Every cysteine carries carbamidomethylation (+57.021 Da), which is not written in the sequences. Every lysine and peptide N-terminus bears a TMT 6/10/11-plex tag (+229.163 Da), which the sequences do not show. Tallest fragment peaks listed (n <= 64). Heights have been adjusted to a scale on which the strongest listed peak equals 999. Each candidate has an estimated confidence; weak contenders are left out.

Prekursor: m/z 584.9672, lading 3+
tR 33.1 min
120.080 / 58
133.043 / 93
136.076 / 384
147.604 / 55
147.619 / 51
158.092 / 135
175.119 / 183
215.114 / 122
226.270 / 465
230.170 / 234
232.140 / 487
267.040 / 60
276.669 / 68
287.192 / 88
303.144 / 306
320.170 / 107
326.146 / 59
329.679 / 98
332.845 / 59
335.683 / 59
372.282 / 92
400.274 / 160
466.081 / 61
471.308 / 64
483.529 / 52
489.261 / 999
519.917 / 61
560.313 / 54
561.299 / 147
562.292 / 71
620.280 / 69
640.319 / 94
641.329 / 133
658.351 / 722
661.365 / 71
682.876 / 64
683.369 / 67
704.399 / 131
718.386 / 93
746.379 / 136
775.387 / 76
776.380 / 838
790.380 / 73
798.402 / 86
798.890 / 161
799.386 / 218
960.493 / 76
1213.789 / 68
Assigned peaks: y1 +R at 175.12, y2 +G at 232.14, y5 +SLE at 561.30, y6 +P at 658.35, y6++ at 329.68, y8++ +YR at 489.26, b1 +G at 287.19, b2 +L at 400.27, b5 +CTD at 776.38, b9++ at 640.32, y1-NH3 at 158.09, y2-NH3 at 215.11, y6-NH3 at 641.33, y8-NH3 at 960.49, a2 at 372.28, int(YR) at 320.17, Imm-C(cam) at 133.04, Imm-Y at 136.08, whole tag at 230.17
Suggested sequence: GLCTDYRPSLEGR
Certainty: very strong, 99%
Chemical formula: C71[13C]4H122N21[15N]O24S
Calculated monoisotopic mass: 1751.8828 Da
Mass error: -1.7 ppm
Share of listed intensity explained: 64%
Protein's organism: Homo sapiens
Stretches of unproven order: C3-D5, Y6-R7, L10-E11

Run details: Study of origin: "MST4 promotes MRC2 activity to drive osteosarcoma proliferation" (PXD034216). Organism(s): Homo sapiens. Recorded for this sample: strain: SaOS-2; material: osteosarcoma cells; tmt mix: MST4 overexpression and empty vector control, three replicates each. Digest: trypsin. Instrument = Orbitrap Fusion; fragmentation = HCD.